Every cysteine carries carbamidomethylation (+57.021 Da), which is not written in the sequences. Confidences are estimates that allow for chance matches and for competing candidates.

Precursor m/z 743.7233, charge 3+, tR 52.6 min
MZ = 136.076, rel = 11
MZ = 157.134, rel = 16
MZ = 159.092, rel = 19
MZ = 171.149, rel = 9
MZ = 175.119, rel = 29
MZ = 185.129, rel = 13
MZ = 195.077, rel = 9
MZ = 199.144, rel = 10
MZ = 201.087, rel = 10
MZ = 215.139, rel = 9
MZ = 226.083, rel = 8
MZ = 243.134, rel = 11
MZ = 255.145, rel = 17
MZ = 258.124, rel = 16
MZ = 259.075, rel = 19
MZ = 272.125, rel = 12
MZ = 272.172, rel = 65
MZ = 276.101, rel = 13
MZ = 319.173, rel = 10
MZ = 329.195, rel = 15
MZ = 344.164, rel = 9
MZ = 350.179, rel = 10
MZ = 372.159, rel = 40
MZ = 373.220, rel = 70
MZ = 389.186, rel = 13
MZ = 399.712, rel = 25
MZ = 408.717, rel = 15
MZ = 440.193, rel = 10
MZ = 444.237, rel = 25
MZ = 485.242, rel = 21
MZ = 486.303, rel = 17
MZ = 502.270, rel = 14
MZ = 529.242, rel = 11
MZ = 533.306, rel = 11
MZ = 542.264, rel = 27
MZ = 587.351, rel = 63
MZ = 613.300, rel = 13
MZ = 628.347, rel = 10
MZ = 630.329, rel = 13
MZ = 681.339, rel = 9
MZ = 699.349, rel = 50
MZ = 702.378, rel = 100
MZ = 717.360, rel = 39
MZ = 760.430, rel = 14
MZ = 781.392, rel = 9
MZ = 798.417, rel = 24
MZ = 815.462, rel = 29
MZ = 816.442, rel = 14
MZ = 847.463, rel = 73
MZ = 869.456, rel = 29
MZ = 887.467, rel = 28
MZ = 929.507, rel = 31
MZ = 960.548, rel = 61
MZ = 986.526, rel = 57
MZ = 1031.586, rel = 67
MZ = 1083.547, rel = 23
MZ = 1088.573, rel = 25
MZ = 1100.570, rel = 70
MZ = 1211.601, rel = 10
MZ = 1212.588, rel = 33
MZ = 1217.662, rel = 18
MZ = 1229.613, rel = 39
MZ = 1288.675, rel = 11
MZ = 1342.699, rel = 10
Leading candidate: QM[Oxidation]LLGASVALENGNIDTITPR - 0.99
PTMs: oxidation on M2 | Chemical formula: C94H161N27O33S | Precursor error: +0.4 ppm | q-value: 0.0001 | Source protein: Dedicator of cytokinesis protein 10 (DOCK10, Q96BY6) | Species: Homo sapiens | Neutral mass: 2228.148 Da | Order taken from the database: Q1-M2, G5-A6, V8-A9
Matched peaks:
* 175.119 = y1
* 272.172 = y2
* 373.220 = y3
* 486.303 = y4
* 587.351 = y5
* 702.378 = y6
* 815.462 = y7
* 929.507 = y8
* 986.526 = y9
* 1100.570 = y10
* 1229.613 = y11
* 1342.699 = y12
* 276.101 = b2
* 389.186 = b3
* 502.270 = b4
* 630.329 = b6
* 717.360 = b7
* 887.467 = b9
* 255.145 = y2-NH3
* 1083.547 = y10-NH3
* 1211.601 = y11-H2O
* 1212.588 = y11-NH3
* 259.075 = b2-NH3
* 372.159 = b3-NH3
* 485.242 = b4-NH3
* 542.264 = b5-NH3
* 613.300 = b6-NH3
* 699.349 = b7-H2O
* 798.417 = b8-H2O
* 869.456 = b9-H2O
* 157.134 = internal AL-CO
* 185.129 = internal AL
* 215.139 = internal TI
* 243.134 = internal LE

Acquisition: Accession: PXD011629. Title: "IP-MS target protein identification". Sample conditions: material: SDS-PAGE gel band of immunoprecipitate; treatment: immunoprecipitation with monoclonal antibody; extract: antibody pull-down, in-gel digest. The digestion used trypsin. The fragmentation method was HCD.